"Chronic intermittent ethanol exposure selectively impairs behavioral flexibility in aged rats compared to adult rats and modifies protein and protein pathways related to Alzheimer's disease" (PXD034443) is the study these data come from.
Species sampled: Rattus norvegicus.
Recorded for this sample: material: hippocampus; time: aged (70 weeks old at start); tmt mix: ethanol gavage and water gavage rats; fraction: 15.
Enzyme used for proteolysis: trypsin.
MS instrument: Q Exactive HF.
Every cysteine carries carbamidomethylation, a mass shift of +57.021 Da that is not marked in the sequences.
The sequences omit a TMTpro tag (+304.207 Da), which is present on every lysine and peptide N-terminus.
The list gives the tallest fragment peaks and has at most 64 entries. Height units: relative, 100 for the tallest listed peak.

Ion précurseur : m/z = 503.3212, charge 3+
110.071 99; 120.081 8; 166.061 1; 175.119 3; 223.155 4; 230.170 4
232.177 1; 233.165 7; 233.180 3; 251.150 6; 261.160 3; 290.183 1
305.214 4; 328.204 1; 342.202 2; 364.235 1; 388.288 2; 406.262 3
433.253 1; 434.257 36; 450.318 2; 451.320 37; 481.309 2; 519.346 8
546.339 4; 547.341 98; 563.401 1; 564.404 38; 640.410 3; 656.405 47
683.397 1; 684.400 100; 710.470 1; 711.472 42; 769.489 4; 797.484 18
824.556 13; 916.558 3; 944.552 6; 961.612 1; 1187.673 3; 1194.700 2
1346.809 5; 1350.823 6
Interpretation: ELHLFLK (prob. 99%)
Theoretical neutral mass: 1506.9419 Da | Bonds covered: 6 of 6 | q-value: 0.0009 | Organism: Rattus norvegicus | Order taken from the database: none
Labelled peaks:
110.071 99 imm(H); 120.081 8 imm(F); 166.061 1 ?; 175.119 3 ?; 223.155 4 int LH-CO; 230.170 4 ?
232.177 1 ?; 233.165 7 int LF-CO; 233.180 3 ?; 251.150 6 int LH; 261.160 3 int LF; 290.183 1 ?
305.214 4 tag ion; 328.204 1 ?; 342.202 2 ?; 364.235 1 int LHL; 388.288 2 ?; 406.262 3 a1
433.253 1 ?; 434.257 36 b1; 450.318 2 ?; 451.320 37 y1; 481.309 2 y5^2; 519.346 8 a2
546.339 4 ?; 547.341 98 b2; 563.401 1 ?; 564.404 38 y2; 640.410 3 ?; 656.405 47 a3
683.397 1 ?; 684.400 100 b3; 710.470 1 ?; 711.472 42 y3; 769.489 4 a4; 797.484 18 b4
824.556 13 y4; 916.558 3 a5; 944.552 6 b5; 961.612 1 y5; 1187.673 3 ?; 1194.700 2 ?
1346.809 5 ?; 1350.823 6 ?